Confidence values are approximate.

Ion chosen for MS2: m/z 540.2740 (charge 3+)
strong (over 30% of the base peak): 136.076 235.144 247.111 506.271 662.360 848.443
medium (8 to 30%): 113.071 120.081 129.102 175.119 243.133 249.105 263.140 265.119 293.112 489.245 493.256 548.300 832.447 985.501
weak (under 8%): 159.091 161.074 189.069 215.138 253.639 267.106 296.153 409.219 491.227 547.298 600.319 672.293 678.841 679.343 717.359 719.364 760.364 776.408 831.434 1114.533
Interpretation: VYELEHWGVPFSR
Match probability: 99%
Chemical formula: C77H107N19O20
Precursor error: +3.8 ppm
Share of listed intensity explained: 64%
Bonds covered: 10 of 12
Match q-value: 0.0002
Neutral mass: 1617.800 Da
Peptide ends: one end was not made by the enzyme
Peak labels: imm F 120.081, imm Y 136.076, imm W 159.091, y(1) 175.119, int. EL-28 215.138, a(2) 235.144, int. EL 243.133, y(4)^2+ 253.639, b(2) 263.140, int. YE-28 265.119, int. EH 267.106, int. YE 293.112, y(3) 409.219, y(4)-17 489.245, y(8)^2+ 493.256, y(4) 506.271, y(6) 662.360, y(11)^2+ 678.841, b(11)^2+ 679.343, y(12)^2+ 760.364, y(7) 848.443, y(8) 985.501, y(9) 1114.533

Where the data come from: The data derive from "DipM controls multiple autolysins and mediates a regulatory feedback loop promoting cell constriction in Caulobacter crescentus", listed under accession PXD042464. The sample analysed here came from Caulobacter vibrioides. Peptides were generated by digestion with trypsin. Fragmentation was carried out by HCD, with Q Exactive Plus as the instrument.